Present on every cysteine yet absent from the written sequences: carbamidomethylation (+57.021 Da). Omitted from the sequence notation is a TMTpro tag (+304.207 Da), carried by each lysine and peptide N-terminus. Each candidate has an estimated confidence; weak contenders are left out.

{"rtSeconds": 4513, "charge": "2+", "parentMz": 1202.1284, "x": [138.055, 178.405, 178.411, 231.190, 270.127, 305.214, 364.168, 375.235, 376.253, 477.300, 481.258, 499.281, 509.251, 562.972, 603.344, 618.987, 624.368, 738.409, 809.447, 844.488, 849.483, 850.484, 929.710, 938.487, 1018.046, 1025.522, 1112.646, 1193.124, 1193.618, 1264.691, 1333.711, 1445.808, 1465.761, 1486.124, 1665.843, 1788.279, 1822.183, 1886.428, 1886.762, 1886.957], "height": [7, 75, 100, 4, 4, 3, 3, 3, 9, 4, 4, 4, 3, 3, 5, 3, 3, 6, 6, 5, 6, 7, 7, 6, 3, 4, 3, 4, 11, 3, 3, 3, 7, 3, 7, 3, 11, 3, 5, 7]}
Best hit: ATFNAESNGSYLQLVEISR 99%
PTMs: only the fixed ones
Precursor mass error: +0.8 ppm
Share of listed intensity explained: 24%
Bonds covered: 11 of 18
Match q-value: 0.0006
From protein: Alpha-2-HS-glycoprotein (AHSG, P12763)
Protein positions: 169-187
Taxon: Bos taurus
Termini: one end was not made by the enzyme
Residues the ladder does not order: G9-L12, Q13-L14, V15-E16, I17-R19
Identified fragments:
305.214	intact tag
375.235	y3
376.253	b1
477.300	b2
603.344	y5
624.368	b3
738.409	b4
809.447	b5
844.488	y7
938.487	b6
1025.522	b7
1193.124	parent-H2O 2+
1193.618	parent-NH3 2+
1264.691	y11
1465.761	y13
1665.843	y15

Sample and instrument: Organism: Homo sapiens. Proteolysis: trypsin. Instrument and fragmentation method: Orbitrap Fusion Lumos, HCD.